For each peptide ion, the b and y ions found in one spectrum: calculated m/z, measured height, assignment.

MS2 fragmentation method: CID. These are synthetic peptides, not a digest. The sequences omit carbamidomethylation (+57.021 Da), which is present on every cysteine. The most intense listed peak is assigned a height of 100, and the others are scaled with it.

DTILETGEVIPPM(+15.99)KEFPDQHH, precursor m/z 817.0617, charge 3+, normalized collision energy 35
330.166 4 b_3
421.194 2 y_3
443.250 4 b_4
519.244 1 y_8^2
536.221 1 y_4
572.293 3 b_5
633.274 10 y_5
641.288 3 y_10^2
673.340 5 b_6
689.814 100 y_11^2
730.362 2 b_7
746.356 22 y_12^2
770.900 3 b_14^2
780.342 6 y_6
795.890 11 y_13^2
835.421 2 b_15^2
859.404 3 b_8
860.412 9 y_14^2
888.922 38 y_15^2
908.956 3 b_16^2
909.385 4 y_7
939.446 54 y_16^2
958.473 16 b_9
1003.967 59 y_17^2
1014.995 1 b_18^2
1060.510 67 y_18^2
1071.557 25 b_10
1117.052 9 y_19^2
1147.554 12 b_20^2
1378.621 2 y_11

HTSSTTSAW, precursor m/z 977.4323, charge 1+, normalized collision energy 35
326.146 3 b_3
363.166 1 y_3
413.178 3 b_4
464.214 5 y_4
514.226 6 b_5
565.262 3 y_5
615.273 12 b_6
702.305 22 b_7
739.326 7 y_7
773.342 100 b_8
840.373 5 y_8

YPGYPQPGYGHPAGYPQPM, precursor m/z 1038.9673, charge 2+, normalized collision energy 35
318.145 3 b_3
472.222 12 y_4
481.208 9 b_4
609.274 3 y_11^2
635.286 4 y_5
686.311 1 y_13^2
692.307 3 y_6
693.317 5 b_13^2
706.320 16 b_6
721.828 3 b_14^2
798.867 19 y_15^2
803.372 13 b_7
851.886 3 b_16^2
860.397 40 y_8
880.398 4 y_16^2
908.909 16 y_17^2
915.915 100 b_17^2
957.436 13 y_18^2
964.442 13 b_18^2
997.456 11 y_9
1023.457 6 b_9
1054.477 7 y_10
1080.479 2 b_10
1217.541 39 y_11
1314.590 2 b_12
1371.615 45 y_13
1385.627 10 b_13
1442.649 13 b_14
1596.726 36 y_15
1605.712 45 b_15
1702.765 1 b_16
1816.811 2 y_17
1830.823 4 b_17

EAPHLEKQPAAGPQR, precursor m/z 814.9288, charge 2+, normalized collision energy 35
435.199 5 b_4
457.252 7 y_4
528.289 5 y_5
548.283 9 b_5
597.833 5 y_11^2
666.363 5 y_12^2
677.325 9 b_6
696.379 55 y_7
714.889 100 y_13^2
750.408 20 y_14^2
824.437 20 y_8
933.479 7 b_8
952.532 25 y_9
1081.575 27 y_10
1172.606 5 b_11
1194.659 14 y_11
1454.739 2 b_14

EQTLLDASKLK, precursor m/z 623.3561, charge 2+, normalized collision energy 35
258.108 14 b_2
260.197 7 y_2
475.324 14 y_4
494.806 21 y_9^2
546.361 50 y_5
550.303 21 b_10^2
558.835 14 y_10^2
661.388 100 y_6
774.472 100 y_7
887.556 36 y_8
988.604 71 y_9
1099.599 14 b_10